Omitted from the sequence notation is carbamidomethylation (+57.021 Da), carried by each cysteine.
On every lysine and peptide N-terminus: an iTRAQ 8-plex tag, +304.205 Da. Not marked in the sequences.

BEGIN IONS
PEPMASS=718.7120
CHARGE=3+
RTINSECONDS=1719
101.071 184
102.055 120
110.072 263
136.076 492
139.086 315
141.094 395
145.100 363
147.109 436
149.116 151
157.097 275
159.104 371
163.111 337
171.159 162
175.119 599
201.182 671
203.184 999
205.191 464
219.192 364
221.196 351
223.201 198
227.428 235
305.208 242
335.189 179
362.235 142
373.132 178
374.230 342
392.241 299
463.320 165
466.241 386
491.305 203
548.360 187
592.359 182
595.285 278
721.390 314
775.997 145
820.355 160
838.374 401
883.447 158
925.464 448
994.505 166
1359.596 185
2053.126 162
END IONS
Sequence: SVTEYKNEEYQR
P(correct): 99%
Also possible: none
Mods: only the fixed ones | Chemical formula: C80[13C]14H148N24[15N]2O31 | Theoretical neutral mass: 2153.1214 Da | Share of listed intensity explained: 31% | Bonds covered: 8 of 11 | Protein's organism: Capra hircus | Measured neutral mass: 2153.114 Da
Identified fragments: 175.119 (y1+), 136.076 (Y immonium), 838.374 (y6+), 466.241 (y3+), 721.390 (b4+), 392.241 (b1+), 595.285 (y4+), 491.305 (b2+), 101.071 (Q immonium), 592.359 (b3+), 373.132 (int(NEE)), 463.320 (a2+), 820.355 (y6-H2O+), 102.055 (E immonium)

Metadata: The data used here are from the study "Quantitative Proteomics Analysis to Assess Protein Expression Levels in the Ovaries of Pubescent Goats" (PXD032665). Derived from Capra hircus. Conditions of this sample: strain: Anhui white goat; material: ovary; itraq mix: prepubertal and pubertal ovaries. Protein cleavage by trypsin. MS used: Q Exactive HF.